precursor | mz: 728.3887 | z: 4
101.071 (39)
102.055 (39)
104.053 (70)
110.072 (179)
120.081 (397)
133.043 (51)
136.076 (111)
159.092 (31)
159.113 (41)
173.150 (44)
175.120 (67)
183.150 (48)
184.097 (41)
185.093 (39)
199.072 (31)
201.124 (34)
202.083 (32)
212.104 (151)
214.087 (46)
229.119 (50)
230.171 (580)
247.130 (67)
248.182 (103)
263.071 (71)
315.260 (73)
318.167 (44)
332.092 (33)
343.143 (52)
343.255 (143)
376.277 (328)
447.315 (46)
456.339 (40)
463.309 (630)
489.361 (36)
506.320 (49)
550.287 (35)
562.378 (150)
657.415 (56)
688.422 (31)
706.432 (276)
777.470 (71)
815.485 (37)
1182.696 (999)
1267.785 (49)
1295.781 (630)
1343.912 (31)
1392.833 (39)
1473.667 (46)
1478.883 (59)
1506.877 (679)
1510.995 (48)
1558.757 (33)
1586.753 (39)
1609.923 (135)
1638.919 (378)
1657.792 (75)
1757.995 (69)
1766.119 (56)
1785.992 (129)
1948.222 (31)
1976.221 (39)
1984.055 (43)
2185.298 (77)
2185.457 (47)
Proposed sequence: [TMT6plex]-IYFGK[TMT6plex]DIPNMFM[Oxidation]DSAGSVSK[TMT6plex]
Conf.: 60%
Other contenders: [TMT6plex]-IYFGK[TMT6plex]DIPNM[Oxidation]FMDSAGSVSK[TMT6plex] [35%]
Measured neutral mass: 2909.526 Da
Matched peaks, taking the likeliest candidate:
M immonium 104.053
F immonium 120.081
Y immonium 136.076
internal DI-CO 201.124
internal PN 212.104
internal DI 229.119
cleaved tag 230.171
internal M[Oxidation]D 263.071
a1 315.260
internal PNM 343.143
b1 343.255
y1 376.277
y2 463.309
b2 506.320
y3 562.378
y5-H2O 688.422
y5 706.432
y6 777.470
b6 1182.696
a7 1267.785
b7 1295.781
b8 1392.833
a9 1478.883
b9 1506.877

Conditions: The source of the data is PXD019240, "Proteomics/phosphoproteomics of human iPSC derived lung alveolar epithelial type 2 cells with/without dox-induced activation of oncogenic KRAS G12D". Derived from Homo sapiens. Conditions of this sample: strain: iPSC line with NKX2-1 GFP and SFTPC tdTomato reporters; material: iPSC-derived alveolar epithelial type 2 cells; genotype: doxycycline-inducible KRAS G12D in AAVS1; extract: whole proteome; tmt mix: doxycycline vs vehicle. Proteins were cut into peptides with trypsin. The instrument used was Q Exactive HF-X. Processing: isotope clusters collapsed and converted to charge 1; other peaks left as measured.